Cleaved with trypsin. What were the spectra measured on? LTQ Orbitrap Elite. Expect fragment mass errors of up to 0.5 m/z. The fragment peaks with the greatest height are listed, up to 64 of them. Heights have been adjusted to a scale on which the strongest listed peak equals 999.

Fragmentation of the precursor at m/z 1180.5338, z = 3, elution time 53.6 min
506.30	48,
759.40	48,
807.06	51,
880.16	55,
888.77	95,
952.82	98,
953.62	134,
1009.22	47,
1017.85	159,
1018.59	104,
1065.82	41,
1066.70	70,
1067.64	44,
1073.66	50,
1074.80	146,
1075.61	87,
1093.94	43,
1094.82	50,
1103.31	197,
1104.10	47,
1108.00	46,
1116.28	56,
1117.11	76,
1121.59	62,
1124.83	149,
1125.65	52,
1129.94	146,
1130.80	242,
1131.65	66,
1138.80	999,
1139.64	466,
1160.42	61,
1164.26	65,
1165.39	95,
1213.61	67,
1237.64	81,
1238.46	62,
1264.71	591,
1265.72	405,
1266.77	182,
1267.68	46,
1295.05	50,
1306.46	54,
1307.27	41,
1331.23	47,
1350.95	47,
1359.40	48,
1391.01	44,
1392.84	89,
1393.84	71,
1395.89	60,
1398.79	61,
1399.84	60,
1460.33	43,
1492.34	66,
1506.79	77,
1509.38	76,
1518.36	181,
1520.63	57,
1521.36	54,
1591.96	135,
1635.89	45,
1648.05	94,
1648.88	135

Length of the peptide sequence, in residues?
Length: 30 residues.

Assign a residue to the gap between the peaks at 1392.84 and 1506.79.
The separation is 113.95, consistent with asparagine (N) at residue mass 114.04.

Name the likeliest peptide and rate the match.
LEEEGWGQHFRNEYEENGAPSEQAMDFIVK
Posterior probability: 0.99

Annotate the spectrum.
506.30 [y4], 807.06 [b13²⁺], 888.77 [b14²⁺], 952.82 [b15²⁺], 1017.85 [b16²⁺], 1066.70 [b9], 1067.64 [b9 M+1], 1074.80 [b17²⁺], 1103.31 [b18²⁺], 1129.94 [b19-H2O²⁺ or b19-NH3²⁺], 1138.80 [b19²⁺], 1164.26 [y20²⁺], 1213.61 [b10], 1237.64 [y21²⁺], 1264.71 [y11], 1265.72 [y11 M+1], 1295.05 [b22²⁺], 1306.46 [y22²⁺], 1359.40 [b23²⁺], 1392.84 [y13], 1393.84 [y13 M+1], 1398.79 [y24²⁺], 1460.33 [b25²⁺], 1506.79 [y14], 1635.89 [y15], 1648.05 [b28²⁺]